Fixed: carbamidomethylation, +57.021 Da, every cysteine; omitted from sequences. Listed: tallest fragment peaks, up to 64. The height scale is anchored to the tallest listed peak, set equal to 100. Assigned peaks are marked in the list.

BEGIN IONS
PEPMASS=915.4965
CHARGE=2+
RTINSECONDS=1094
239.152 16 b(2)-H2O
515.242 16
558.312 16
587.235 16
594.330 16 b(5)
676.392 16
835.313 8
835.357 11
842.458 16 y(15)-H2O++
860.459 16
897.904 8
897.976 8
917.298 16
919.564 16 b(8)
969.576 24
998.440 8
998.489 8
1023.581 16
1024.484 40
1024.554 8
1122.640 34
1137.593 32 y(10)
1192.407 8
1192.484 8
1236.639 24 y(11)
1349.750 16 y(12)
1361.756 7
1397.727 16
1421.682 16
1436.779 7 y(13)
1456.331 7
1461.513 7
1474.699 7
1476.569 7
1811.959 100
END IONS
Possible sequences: {"QKHSIVLIASENFTSR": "90%"}
Mods: none; Intensity explained: 24%; Precursor neutral mass: 1828.978 Da; Order taken from the database: Q1-H3, A9-R16

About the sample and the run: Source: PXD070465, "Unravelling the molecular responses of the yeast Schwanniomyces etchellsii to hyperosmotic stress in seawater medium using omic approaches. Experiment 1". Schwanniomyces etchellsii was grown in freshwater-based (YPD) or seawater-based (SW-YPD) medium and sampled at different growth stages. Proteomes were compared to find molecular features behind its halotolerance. Experimental condition: organism: Schwanniomyces etchellsii; strain: CECT 11406; material: yeast cells. The proteins underwent trypsin digestion. The instrument used was TripleTOF 6600+.